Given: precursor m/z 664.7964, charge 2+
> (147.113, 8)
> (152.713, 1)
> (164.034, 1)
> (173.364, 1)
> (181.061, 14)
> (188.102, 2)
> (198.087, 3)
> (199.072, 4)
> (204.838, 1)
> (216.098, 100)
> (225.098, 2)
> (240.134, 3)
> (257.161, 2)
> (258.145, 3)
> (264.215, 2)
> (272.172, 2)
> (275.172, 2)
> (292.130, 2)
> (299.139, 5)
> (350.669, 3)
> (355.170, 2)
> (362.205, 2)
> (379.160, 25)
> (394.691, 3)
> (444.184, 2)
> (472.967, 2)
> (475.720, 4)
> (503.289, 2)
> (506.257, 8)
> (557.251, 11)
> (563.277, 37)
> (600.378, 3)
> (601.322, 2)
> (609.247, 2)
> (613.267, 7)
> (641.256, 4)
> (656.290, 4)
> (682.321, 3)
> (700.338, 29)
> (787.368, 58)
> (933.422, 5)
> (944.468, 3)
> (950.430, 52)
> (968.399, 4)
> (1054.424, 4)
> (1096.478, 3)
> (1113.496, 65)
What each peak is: [(147.113, "y1"), (275.172, "y2"), (362.205, "y3"), (506.257, "y5"), (563.277, "y6"), (700.338, "y7"), (350.669, "y7²⁺"), (787.368, "y8"), (950.430, "y9"), (475.720, "y9²⁺"), (1113.496, "y10"), (557.251, "y10²⁺"), (216.098, "b2"), (379.160, "b3"), (1054.424, "b10"), (257.161, "y2-H2O"), (258.145, "y2-NH3"), (682.321, "y7-H2O"), (1096.478, "y10-NH3"), (198.087, "b2-H2O"), (199.072, "b2-NH3"), (188.102, "a2"), (656.290, "precursor-NH3²⁺"), (225.098, "internal SH"), (292.130, "internal QY")]
Top hit: SQYYSHGSGSQK (firm)
Mods: none
Chemical formula: C56H81N17O21
Mass error: -0.8 ppm
Bond coverage: 9 of 11
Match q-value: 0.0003
Observed mass: 1327.578 Da

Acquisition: Sample species: Arabidopsis thaliana. Proteolytic enzyme: trypsin.